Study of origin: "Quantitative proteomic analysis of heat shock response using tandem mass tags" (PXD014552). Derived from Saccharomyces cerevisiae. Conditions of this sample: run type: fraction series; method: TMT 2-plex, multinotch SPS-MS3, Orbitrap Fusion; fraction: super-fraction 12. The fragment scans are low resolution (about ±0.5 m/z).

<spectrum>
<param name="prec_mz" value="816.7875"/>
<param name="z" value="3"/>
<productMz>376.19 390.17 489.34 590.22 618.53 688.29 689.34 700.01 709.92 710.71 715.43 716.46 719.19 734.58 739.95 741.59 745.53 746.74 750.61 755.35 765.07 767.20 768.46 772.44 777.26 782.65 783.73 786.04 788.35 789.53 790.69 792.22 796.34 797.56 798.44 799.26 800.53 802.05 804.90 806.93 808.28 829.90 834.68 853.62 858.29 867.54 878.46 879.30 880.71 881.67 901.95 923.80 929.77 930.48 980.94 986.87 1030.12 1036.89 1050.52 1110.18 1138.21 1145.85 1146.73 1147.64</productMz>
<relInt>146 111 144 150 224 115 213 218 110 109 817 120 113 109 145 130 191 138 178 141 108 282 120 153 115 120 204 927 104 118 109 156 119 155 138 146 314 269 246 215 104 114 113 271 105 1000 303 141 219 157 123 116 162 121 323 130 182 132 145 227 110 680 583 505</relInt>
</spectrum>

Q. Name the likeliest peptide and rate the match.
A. [+229.1629]-C[+57.0215]SIVEMTYK[+229.1629]YPELK[+229.1629]
How sure: 0.99

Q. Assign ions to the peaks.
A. b10++ = 867.54, b9++ = 786.04, y4+ = 715.43, b12++ = 980.94, b5-H2O+ = 800.53, y5+ = 878.46, y3+ or y6++ = 618.53, y10++ = 880.71, y7++ = 700.01, b4+ = 689.34, y13++ = 1030.12, y8++ = 750.61, b3+ = 590.22, y1+ = 376.19, b7+ = 1050.52, y2+ = 489.34, y5+ isotope = 879.30, y12++ = 986.87, y4+ isotope = 716.46, b1+ = 390.17

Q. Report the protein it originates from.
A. Protein transport protein SEC20 (SEC20, P28791), residues 79 to 92.

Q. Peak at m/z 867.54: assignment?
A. m/z 867.54 is assigned as b10++, that is, the first 10 residues (CSIVEMTYKY), charge 2+.

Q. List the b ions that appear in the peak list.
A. b1, b3, b4, b7, b9, b10 and b12.